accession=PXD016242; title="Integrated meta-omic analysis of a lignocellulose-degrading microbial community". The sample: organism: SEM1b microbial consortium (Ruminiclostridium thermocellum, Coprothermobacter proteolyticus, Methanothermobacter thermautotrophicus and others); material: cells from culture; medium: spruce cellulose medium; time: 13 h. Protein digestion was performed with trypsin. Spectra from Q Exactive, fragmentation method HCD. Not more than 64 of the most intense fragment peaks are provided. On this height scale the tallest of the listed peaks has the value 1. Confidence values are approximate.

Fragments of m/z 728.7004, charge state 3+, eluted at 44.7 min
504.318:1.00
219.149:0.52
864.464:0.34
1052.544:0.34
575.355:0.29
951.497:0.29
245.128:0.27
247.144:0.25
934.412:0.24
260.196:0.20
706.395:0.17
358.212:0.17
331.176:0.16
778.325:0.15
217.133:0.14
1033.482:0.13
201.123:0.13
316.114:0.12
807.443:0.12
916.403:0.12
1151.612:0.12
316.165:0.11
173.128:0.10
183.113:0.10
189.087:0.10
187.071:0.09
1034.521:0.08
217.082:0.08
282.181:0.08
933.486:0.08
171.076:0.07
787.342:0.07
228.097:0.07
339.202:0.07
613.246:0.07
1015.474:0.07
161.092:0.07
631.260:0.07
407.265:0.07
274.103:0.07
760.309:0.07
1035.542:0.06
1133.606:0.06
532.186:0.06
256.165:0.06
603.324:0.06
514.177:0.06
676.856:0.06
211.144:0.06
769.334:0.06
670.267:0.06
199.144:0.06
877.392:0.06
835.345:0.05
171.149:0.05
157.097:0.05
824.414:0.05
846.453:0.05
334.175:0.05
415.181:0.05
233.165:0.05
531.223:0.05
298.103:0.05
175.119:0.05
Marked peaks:
  260.20 y2
  407.27 y3
  504.32 y4
  575.36 y5
  706.40 y6
  807.44 y7
  864.46 y8
  951.50 y9
  1052.54 y10
  1151.61 y11
  247.14 b2
  334.18 b3
  778.33 b7
  877.39 b8
  934.41 b9
  1033.48 b10
  846.45 y8-H2O
  933.49 y9-H2O
  1133.61 y11-H2O
  824.41 y16-NH3^2+
  316.17 b3-H2O
  760.31 b7-H2O
  916.40 b9-H2O
  1015.47 b10-H2O
  219.15 a2
  157.10 int VG
  161.09 int TS-CO
  171.08 int TS-H2O
  171.15 int VV-CO
  173.13 int VT-CO
  183.11 int VT-H2O
  187.07 int EG
  189.09 int TS
  199.14 int VV
  201.12 int VT
  217.08 int SE
  217.13 int PF-CO
  245.13 int PF
  256.17 int VGV
  274.10 int SEG
  298.10 int EGE-H2O
  316.11 int EGE
  358.21 int PFL
  415.18 int GEEV
Peptide: VFSEGEEVGVVTSGTMAPFLK - firm
Modifications: none
Elemental formula: C98H154N22O32S
Calculated mass: 2183.0820 Da
Mass error: -1.2 ppm
Explained intensity: 83%
Cleavages seen: 15 of 20
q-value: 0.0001
Protein: Aminomethyltransferase (gcvT, B5Y9D5)
Organism: Coprothermobacter proteolyticus